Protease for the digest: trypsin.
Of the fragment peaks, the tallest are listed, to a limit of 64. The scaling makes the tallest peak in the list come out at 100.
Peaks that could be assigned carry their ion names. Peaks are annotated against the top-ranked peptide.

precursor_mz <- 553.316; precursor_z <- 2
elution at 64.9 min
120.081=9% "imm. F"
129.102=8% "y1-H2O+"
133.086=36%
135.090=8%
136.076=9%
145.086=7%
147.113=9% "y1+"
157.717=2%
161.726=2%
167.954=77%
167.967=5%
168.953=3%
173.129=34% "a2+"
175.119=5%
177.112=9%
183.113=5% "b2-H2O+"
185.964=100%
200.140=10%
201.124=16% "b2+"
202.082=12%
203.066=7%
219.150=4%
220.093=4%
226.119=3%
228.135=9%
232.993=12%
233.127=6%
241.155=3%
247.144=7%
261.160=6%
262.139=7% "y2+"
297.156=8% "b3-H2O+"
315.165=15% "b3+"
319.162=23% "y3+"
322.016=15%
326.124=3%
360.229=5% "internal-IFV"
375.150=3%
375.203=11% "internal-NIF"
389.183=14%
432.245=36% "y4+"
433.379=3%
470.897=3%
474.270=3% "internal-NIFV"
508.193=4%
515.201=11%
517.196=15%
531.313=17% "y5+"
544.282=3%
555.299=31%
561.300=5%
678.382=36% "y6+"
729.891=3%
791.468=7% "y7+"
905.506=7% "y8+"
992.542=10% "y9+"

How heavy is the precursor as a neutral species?
1104.617 Da, where the mass equals 2 times (m/z − 1.00728).

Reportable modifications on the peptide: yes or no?
No, none.

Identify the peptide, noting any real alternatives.
* LSNIFVIGDK - confident

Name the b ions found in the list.
b2 and b3.

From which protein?
40S ribosomal protein S4 (PTSG_09663, F2ULM6, Salpingoeca rosetta), residues 222 to 231.

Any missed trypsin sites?
The peptide contains none.

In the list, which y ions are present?
y1, y2, y3, y4, y5, y6, y7, y8 and y9.